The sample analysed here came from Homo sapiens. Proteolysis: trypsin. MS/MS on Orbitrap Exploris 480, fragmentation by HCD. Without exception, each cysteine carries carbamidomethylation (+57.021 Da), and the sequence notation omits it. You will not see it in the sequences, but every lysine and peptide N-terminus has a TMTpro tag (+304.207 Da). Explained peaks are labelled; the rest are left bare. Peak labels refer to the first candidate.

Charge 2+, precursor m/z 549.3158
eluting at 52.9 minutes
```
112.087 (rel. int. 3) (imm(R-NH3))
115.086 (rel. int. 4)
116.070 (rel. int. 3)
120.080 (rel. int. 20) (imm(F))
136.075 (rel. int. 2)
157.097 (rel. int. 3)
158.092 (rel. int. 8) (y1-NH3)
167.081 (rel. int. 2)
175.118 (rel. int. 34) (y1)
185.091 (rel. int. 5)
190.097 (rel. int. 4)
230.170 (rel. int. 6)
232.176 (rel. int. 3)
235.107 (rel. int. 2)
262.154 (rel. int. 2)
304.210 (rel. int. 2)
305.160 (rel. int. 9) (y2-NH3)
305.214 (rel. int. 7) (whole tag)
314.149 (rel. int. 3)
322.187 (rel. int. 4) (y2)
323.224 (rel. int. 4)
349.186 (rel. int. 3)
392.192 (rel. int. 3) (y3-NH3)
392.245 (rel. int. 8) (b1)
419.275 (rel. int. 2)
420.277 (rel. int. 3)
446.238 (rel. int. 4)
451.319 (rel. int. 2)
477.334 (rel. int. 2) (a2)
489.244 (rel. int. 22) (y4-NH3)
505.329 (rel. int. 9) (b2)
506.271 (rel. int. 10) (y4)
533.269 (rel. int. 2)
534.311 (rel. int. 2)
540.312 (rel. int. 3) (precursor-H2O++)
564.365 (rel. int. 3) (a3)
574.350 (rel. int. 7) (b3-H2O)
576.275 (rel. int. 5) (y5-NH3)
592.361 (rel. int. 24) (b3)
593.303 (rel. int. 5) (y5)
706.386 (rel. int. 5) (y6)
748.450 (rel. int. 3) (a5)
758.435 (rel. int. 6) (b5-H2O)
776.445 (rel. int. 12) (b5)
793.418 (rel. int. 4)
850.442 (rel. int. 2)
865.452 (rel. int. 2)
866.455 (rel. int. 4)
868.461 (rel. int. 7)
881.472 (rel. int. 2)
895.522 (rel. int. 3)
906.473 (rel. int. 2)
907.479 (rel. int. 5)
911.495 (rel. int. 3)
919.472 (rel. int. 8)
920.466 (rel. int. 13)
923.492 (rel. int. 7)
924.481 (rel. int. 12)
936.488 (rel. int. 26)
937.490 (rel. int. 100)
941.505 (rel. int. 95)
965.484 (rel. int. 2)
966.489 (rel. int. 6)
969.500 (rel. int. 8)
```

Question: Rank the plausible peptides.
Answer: SLSPSFR (highly likely)